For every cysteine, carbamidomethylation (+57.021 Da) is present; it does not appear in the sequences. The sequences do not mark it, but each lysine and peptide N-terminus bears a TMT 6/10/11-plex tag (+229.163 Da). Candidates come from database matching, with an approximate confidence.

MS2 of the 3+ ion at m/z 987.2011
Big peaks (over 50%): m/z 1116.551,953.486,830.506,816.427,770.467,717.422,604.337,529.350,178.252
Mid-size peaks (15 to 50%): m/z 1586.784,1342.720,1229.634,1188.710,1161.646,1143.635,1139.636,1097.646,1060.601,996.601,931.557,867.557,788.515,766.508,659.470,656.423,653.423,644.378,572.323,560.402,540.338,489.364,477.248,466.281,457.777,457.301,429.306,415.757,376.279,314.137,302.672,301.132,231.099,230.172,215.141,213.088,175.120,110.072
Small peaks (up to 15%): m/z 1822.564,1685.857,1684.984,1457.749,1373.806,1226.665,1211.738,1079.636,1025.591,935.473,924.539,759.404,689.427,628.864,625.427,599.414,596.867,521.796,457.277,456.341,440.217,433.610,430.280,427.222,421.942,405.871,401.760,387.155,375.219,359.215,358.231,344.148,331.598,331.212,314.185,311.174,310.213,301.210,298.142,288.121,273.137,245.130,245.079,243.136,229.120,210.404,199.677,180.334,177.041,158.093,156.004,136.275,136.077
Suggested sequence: AGVM(+15.99)IITETLVEDLLYHGDDVVGVR (almost certain)
Monoisotopic mass: 2958.5575 Da; Backbone bonds with an ion: 23 of 24; Organism: Desulfitobacterium hafniense; Precursor neutral mass: 2958.581 Da
Peak assignments:
175.12: y1
331.21: y3
430.28: y4
529.35: y5
644.38: y6
759.40: y7
816.43: y8
953.49: y9
477.25: y9²⁺
1116.55: y10
1229.63: y11
1342.72: y12
1457.75: y13
1586.78: y14
1685.86: y15
301.21: b1
358.23: b2
457.30: b3
604.34: b4
717.42: b5
830.51: b6
931.56: b7
1060.60: b8
1161.65: b9
1373.81: b11
158.09: y1-NH3
314.19: y3-NH3
935.47: y9-H2O
540.34: b4-CH4SO
653.42: b5-CH4SO
766.51: b6-CH4SO
867.56: b7-CH4SO
996.60: b8-CH4SO
1097.65: b9-CH4SO
1143.64: b9-H2O
429.31: a3
689.43: a5
213.09: TE-H2O internal
215.14: IT internal
229.12: VE internal
231.10: TE internal
245.08: ED internal
273.14: YH-CO internal
301.13: YH internal
344.15: VED internal
387.16: GDDV internal
110.07: immonium H
136.08: immonium Y
230.17: tag ion

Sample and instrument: Sample species: Desulfitobacterium hafniense DCB-2. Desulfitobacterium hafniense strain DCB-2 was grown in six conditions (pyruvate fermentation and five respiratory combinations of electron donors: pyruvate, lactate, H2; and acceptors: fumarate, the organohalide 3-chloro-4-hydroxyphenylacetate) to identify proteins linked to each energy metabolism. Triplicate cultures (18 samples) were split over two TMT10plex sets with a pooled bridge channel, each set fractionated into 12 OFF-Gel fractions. Proteins were subjected to digestion with trypsin. Which instrument and fragmentation? Orbitrap Fusion Lumos and HCD.